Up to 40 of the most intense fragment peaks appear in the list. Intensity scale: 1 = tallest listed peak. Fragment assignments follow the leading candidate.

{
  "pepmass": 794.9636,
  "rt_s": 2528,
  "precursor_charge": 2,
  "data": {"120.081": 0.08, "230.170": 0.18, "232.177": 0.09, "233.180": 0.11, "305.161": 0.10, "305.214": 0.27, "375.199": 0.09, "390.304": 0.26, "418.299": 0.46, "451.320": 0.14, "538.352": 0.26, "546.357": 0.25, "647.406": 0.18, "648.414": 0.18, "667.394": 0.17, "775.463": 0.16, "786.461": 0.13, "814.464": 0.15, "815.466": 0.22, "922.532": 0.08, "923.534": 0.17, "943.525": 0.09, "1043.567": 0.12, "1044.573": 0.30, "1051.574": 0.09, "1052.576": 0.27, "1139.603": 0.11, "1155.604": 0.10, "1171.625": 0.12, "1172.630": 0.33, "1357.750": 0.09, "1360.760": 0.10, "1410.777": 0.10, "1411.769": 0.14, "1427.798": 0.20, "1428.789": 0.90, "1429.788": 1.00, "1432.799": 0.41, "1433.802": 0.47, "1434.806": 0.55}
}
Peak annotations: immonium F 120.081; whole tag 305.214; a1 390.304; b1 418.299; y1 451.320; y2 538.352; b2 546.357; b3 647.406; y3 667.394; b4 775.463; y4 814.464; b5 922.532; y6 1043.567; b6 1051.574; y7 1171.625
Candidate: (tmtpro)-IQTQFESK(tmtpro) - 0.99
Modified residues: a TMTpro tag on the N-terminus and a TMTpro tag on K8
Elemental formula: C59[13C]14H119N13[15N]4O21
Precursor mass error: +0.6 ppm
Share of listed intensity explained: 30%
Organism: Mus musculus
Specificity: one end was not made by the enzyme

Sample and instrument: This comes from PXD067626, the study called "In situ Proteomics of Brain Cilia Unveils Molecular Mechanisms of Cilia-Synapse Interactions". The sample analysed here came from Mus musculus. Proximity biotinylation with an Arl13b-TurboID knock-in mouse was used to map the proteome of primary cilia in brain and compare it with kidney cilia. Streptavidin-enriched biotinylated proteins from TurboID and control tissues were quantified by multiplexed TMTpro proteomics after high-pH fractionation. Recorded for this sample: extract: streptavidin-enriched biotinylated proteins; fraction: fraction 7. enzyme=trypsin. Fragmentation = HCD.